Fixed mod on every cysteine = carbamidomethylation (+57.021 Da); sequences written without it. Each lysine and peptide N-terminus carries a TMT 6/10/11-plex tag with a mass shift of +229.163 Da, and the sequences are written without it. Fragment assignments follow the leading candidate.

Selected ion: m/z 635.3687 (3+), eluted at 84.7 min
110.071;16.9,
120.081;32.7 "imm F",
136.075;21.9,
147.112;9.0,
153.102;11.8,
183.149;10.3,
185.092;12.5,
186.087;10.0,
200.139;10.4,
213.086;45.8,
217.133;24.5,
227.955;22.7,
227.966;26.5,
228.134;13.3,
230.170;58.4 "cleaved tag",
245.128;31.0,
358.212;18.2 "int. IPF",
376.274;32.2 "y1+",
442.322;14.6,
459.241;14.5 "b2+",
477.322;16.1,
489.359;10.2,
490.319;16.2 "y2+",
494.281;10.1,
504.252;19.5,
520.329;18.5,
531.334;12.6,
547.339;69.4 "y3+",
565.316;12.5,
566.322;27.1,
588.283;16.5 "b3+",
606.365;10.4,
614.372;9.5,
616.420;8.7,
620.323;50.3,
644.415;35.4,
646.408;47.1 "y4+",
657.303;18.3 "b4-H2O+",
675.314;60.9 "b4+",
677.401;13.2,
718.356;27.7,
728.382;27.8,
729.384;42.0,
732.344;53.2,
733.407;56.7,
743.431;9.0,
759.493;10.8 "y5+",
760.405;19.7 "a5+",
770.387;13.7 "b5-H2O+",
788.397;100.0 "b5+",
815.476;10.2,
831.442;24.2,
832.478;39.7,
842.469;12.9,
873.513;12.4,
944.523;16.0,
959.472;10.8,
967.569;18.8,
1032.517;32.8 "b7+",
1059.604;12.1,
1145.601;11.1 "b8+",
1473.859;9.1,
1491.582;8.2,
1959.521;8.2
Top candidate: NDESIPFLLVGNK [0.99]
Mods: only the fixed ones; Formula: C81[13C]8H144N18[15N]2O25; Calculated mass: 1903.0821 Da; Error: +1.2 ppm; Intensity explained: 38%; Bond coverage: 10 of 12; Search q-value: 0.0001; Protein match: Ras-related protein Ral-a (Rala, P48555); Protein's organism: Drosophila melanogaster; Order not shown by the fragments: N1-D2, P6-F7

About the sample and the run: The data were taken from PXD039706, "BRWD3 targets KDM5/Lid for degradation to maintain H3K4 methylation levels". Origin (species): Drosophila melanogaster. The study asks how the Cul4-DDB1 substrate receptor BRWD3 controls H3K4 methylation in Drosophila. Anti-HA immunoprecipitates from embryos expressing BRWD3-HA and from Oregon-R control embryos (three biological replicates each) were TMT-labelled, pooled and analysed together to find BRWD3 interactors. Conditions of this sample: material: embryos; time: 18-24 h after egg laying; extract: anti-HA immunoprecipitation; mixed conditions: BRWD3-HA IP and Oregon-R control IP, 3 replicates each. Peptides were produced with trypsin as the protease. MS instrument: Orbitrap Fusion | fragmentation: HCD.